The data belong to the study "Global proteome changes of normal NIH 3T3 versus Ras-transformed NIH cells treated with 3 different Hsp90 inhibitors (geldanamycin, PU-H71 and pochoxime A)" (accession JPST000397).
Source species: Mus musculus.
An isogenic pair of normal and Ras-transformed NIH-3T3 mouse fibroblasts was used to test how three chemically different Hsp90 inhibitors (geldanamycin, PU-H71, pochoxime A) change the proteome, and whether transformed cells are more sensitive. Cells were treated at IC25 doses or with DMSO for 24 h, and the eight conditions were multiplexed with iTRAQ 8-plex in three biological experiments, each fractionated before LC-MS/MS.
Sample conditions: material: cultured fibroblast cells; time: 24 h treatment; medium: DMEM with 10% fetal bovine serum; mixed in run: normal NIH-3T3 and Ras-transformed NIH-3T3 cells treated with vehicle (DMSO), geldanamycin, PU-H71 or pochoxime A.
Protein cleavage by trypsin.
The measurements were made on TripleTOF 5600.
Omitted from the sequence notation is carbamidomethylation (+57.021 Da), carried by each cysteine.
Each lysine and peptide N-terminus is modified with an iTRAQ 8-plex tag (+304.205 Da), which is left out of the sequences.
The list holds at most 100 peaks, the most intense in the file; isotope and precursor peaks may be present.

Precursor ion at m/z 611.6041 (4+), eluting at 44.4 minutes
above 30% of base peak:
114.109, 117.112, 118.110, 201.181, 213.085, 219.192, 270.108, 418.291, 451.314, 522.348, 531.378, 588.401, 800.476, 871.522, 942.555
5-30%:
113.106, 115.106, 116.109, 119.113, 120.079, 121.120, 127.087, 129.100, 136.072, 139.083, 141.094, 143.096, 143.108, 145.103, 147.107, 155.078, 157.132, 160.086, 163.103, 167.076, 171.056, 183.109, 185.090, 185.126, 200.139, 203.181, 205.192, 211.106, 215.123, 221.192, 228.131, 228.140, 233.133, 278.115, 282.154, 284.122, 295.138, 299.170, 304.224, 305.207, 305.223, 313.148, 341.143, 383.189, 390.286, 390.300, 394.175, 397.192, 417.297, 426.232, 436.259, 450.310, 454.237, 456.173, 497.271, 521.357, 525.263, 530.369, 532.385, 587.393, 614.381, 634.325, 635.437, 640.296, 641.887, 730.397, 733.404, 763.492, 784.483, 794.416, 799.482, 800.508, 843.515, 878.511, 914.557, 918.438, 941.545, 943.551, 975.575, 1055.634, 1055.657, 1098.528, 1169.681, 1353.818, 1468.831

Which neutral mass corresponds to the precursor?
That works out to 2442.387 Da: (m/z − 1.00728) × 4.

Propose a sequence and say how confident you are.
#1 LLGPDAAINLADPDGALAK | high

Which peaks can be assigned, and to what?
y1 (451.314), y2 (522.348), y3 (635.437), y5 (763.492), y6 (878.511), y7 (975.575), b1 (418.291), b2 (531.378), b3 (588.401), b5 (800.476), b6 (871.522), b7 (942.555), b8 (1055.634), b9 (1169.681), b11 (1353.818), b12 (1468.831), a1 (390.300), a6 (843.515), a7 (914.557), AI-CO internal (157.132), PD-CO internal (185.090), AI internal (185.126), PD internal (213.085), GPD internal (270.108), PDA internal (284.122), AIN internal (299.170), GPDA internal (341.143), LGPD internal (383.189), PDGALA internal (525.263), reporter (113.106), reporter (114.109), reporter (115.106), reporter (116.109), reporter (117.112), reporter (118.110), reporter (119.113), reporter (121.120), b2 13C (532.385), b7 13C (943.551)

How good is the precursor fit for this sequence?
The mass error is -2.9 ppm, as the calculated m/z is 611.6059.

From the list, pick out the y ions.
y1, y2, y3, y5, y6 and y7.

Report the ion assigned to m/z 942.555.
mz=942.555; ion=b7; description=the first 7 residues (LLGPDAA), charge 1+

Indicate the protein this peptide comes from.
Dynactin subunit 2 (Dctn2, Q99KJ8), residues 157 to 175.